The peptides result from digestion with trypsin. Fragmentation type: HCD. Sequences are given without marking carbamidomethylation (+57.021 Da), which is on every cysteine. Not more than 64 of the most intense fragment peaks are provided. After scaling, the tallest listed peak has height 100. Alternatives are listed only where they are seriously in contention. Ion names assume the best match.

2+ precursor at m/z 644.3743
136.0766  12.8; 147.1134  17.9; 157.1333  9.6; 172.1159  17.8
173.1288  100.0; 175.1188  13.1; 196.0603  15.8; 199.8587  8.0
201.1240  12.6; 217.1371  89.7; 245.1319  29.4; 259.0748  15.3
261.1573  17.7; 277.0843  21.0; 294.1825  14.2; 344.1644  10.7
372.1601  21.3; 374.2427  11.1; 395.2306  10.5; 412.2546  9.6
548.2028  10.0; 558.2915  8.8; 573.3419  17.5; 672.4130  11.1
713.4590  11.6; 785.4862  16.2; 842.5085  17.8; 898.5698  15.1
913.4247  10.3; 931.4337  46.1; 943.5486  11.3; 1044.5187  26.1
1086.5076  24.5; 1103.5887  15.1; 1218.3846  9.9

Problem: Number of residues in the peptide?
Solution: 11 residues.

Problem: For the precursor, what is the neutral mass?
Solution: Evaluating 2 × (m/z − 1.00728) gives 1286.734 Da.

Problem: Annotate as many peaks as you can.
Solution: 147.11 y1 +K, 261.16 y2 +N, 374.24 y3 +I, 672.41 y6 +QGI, 785.49 y7 +L, 898.57 y8 +I, 277.08 b2 +EM(ox), 259.07 b2-H2O, 372.16 b3-H2O, 412.25 int ILQG

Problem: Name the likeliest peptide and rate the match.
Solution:
* EM(ox)IILQGIINK - 99%